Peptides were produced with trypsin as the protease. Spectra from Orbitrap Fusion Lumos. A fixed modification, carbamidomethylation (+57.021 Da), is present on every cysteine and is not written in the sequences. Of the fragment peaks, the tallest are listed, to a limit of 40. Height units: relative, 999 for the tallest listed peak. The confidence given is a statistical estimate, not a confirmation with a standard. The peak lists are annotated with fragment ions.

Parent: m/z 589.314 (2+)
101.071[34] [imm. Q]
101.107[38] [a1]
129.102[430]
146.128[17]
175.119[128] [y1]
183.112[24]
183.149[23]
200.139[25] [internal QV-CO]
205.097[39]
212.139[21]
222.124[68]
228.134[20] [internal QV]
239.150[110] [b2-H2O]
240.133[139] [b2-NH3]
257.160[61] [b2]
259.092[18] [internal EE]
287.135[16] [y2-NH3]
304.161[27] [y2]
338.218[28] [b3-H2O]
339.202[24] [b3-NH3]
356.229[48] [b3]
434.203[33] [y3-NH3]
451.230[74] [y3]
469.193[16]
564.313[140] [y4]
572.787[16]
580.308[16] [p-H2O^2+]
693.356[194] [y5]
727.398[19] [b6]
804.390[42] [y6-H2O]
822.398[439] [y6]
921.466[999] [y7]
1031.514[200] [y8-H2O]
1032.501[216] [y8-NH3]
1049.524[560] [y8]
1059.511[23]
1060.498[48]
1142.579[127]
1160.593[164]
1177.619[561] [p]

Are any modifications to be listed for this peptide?
Negative.

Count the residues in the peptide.
Residues: 9.

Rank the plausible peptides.
KQVEELFER
Confidence in the match: 99%